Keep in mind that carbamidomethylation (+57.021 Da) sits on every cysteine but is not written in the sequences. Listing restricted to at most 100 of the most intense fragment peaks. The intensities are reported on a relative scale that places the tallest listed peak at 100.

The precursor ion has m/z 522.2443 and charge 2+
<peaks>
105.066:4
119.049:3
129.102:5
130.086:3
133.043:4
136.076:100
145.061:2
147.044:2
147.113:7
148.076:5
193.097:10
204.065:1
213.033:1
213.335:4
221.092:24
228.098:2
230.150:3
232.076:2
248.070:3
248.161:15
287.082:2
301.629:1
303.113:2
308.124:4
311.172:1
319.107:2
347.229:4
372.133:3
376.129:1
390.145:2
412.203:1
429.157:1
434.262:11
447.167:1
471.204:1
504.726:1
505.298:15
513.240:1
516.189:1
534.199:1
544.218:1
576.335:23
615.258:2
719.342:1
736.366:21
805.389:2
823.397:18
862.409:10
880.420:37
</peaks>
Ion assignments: y1-H2O at 129.102, y1-NH3 at 130.086, C(cam) immonium at 133.043, Y immonium at 136.076, internal-GS at 145.061, y1 at 147.113, a2 at 193.097, b2 at 221.092, y2-H2O at 230.150, internal-CA at 232.076, internal-SC at 248.070, y2 at 248.161, internal-CAA at 303.113, b3 at 308.124, internal-SCA at 319.107, y3 at 347.229, internal-GSCA at 376.129, internal-SCAA at 390.145, y8²⁺ at 412.203, y4 at 434.262, y5 at 505.298, p-H2O²⁺ at 513.240, y6 at 576.335, y7-NH3 at 719.342, y7 at 736.366, y8-H2O at 805.389, y8 at 823.397, y9-H2O at 862.409, y9 at 880.420
Matches:
1. YGSCAASVTK | almost certain
Formula: C43H70N12O16S
Precursor mass error: -1.2 ppm
Intensity explained: 89%
Cleavages seen: 9 of 9
Termini: one end was not made by the enzyme
Residues whose order the peaks leave open: none

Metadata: Sample organism: Xenopus laevis. Sample details: material: calvaria bone (frontoparietal); time: stage NF60 (metamorphic tadpole). Proteins were proteolysed with trypsin. MS used: Q Exactive HF-X. Multiply charged fragments may be listed at their singly charged m/z, since the data were charge-deconvoluted.